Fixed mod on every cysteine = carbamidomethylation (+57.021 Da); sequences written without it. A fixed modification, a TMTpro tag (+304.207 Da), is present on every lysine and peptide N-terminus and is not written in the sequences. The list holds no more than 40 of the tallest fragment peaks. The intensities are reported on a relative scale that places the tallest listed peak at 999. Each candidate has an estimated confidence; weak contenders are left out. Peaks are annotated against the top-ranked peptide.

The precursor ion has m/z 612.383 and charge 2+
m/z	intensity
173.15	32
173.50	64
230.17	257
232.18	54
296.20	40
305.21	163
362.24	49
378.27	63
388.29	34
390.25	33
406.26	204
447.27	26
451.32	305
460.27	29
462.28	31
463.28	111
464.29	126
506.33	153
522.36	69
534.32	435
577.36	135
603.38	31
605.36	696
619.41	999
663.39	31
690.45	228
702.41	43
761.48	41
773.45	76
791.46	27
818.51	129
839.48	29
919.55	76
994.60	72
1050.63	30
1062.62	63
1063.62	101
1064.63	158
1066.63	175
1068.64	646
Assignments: 619.41 -> y(3); 605.36 -> b(4); 534.32 -> b(3); 451.32 -> y(1); 690.45 -> y(4); 406.26 -> b(1); 305.21 -> cleaved tag; 506.33 -> a(3); 577.36 -> a(4); 818.51 -> y(6); 463.28 -> b(2); 773.45 -> b(6); 522.36 -> y(2); 378.27 -> a(1); 702.41 -> b(5); 761.48 -> y(5); 603.38 -> precursor-H2O++
Candidate: TGAAPAK (0.99)
Formula: C42[13C]14H96N10[15N]4O15
Theoretical neutral mass: 1222.7531 Da
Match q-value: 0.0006
Precursor neutral mass: 1222.751 Da
Order taken from the database: none

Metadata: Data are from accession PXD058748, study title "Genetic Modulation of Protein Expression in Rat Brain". The origin of the sample is Rattus norvegicus. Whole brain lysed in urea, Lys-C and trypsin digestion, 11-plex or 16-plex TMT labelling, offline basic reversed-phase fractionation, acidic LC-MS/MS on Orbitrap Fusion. Sample details: material: whole brain. Proteins were cut into peptides with trypsin. The mass spectrometer used was Orbitrap Fusion, with HCD as the fragmentation method.